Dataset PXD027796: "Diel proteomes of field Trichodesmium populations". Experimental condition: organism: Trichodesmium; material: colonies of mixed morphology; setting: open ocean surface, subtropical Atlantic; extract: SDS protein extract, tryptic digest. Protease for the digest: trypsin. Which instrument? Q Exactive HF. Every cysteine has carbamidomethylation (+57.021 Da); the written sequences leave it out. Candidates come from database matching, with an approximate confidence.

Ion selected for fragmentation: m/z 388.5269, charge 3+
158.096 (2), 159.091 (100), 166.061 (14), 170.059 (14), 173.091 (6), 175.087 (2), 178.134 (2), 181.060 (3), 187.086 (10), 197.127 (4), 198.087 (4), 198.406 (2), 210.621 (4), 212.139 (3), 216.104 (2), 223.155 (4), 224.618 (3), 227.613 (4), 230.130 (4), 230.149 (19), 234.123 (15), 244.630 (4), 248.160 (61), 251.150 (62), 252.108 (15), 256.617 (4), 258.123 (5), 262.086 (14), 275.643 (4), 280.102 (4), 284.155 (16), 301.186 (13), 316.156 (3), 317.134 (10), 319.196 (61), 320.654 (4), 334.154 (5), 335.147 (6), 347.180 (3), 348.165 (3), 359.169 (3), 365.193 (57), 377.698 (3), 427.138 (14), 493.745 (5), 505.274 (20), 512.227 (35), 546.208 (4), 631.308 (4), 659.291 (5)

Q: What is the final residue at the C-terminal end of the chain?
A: That is lysine (K).

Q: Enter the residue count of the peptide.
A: The peptide has 9 residues.

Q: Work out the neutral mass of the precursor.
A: From (m/z − 1.00728) × 3 we get 1162.559 Da.

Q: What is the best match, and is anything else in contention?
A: IHNM[Oxidation]FWATK
How sure: near certain

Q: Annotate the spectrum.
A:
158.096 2 none
159.091 100 Imm-W
166.061 14 none
170.059 14 none
173.091 6 internal AT
175.087 2 none
178.134 2 none
181.060 3 none
187.086 10 none
197.127 4 none
198.087 4 none
198.406 2 none
210.621 4 none
212.139 3 none
216.104 2 none
223.155 4 a_2
224.618 3 none
227.613 4 none
230.130 4 internal WA-CO
230.149 19 y_2-H2O
234.123 15 none
244.630 4 y_4-NH3 2+
248.160 61 y_2
251.150 62 b_2
252.108 15 internal HN
256.617 4 b_4 2+
258.123 5 internal WA
262.086 14 internal NM[Oxidation]
275.643 4 none
280.102 4 none
284.155 16 none
301.186 13 y_3-H2O
316.156 3 none
317.134 10 none
319.196 61 y_3
320.654 4 none
334.154 5 internal FW
335.147 6 none
347.180 3 b_3-H2O
348.165 3 b_3-NH3
359.169 3 internal WAT
365.193 57 b_3
377.698 3 none
427.138 14 none
493.745 5 none
505.274 20 y_4
512.227 35 b_4
546.208 4 internal HNM[Oxidation]F
631.308 4 none
659.291 5 b_5

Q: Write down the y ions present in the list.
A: y2, y3 and y4.

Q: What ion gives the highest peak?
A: For m/z 159.091, the assignment is Imm-W: the immonium ion of tryptophan.